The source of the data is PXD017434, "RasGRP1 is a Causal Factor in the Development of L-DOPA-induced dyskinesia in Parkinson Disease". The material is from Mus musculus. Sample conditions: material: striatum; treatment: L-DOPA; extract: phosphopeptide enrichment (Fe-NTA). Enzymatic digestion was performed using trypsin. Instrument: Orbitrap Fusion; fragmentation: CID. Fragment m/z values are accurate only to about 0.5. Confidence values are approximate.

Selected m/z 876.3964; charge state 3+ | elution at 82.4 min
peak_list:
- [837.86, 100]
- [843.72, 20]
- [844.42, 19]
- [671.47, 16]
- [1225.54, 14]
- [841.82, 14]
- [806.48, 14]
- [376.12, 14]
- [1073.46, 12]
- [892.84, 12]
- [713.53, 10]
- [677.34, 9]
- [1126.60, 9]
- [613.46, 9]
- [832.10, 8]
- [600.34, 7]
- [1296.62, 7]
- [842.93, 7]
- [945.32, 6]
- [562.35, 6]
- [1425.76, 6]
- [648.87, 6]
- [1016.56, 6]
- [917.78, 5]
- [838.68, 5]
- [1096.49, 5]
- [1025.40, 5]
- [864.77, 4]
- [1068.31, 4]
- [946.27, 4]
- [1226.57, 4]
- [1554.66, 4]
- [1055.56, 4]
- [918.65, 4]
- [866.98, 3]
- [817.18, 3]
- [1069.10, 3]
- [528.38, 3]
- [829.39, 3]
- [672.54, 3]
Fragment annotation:
- y1 +K(+229.16), 376.12
- y3 +GE, 562.35
- y4 +D, 677.34
- y5 +S(+79.97), 844.42
- y6 +T, 945.32
- y7 +A, 1016.56
- y8 +G, 1073.46
- b4, 600.34
- b5 +A, 671.47
- b8 +PQE, 1025.40
- b9 +A, 1096.49
- b10 +E, 1225.54
- b10 2+, 613.46
- b11 +A, 1296.62
- b11 2+, 648.87
- b12 +E, 1425.76
- b12 2+, 713.53
- b13 +E, 1554.66
- b14 2+ +G, 806.48
- b15 2+ +A, 841.82
- b16 2+ +T, 892.84
- b20 2+, 1126.60
- y8-H2O, 1055.56
- parent-H3PO4 3+, 843.72
- b5 isotope, 672.54
- y6 isotope, 946.27
- b10 isotope, 1226.57
Peptide: (+229.16)-GPSEAPQEAEAEEGATS(+79.97)DGEK(+229.16)
Estimated confidence: 0.90
Could also be: (+229.16)-GPSEAPQEAEAEEGAT(+79.97)SDGEK(+229.16) (0.05)
Positional isomers that this scan does not fully resolve.
Modified residues: a TMT 6/10/11-plex tag on the N-terminus, phosphorylation on S17 and a TMT 6/10/11-plex tag on K21
Theoretical neutral mass: 2626.1689 Da
Mass error: -0.6 ppm
Intensity explained: 61%
Cleavages seen: 14 of 20
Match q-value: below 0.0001
Source protein: A-kinase anchor protein 12 (Akap12, Q9WTQ5)
Taxon: Mus musculus
Precursor neutral mass: 2626.167 Da
Stretches of unproven order: G1-E4, P6-E8, G19-E20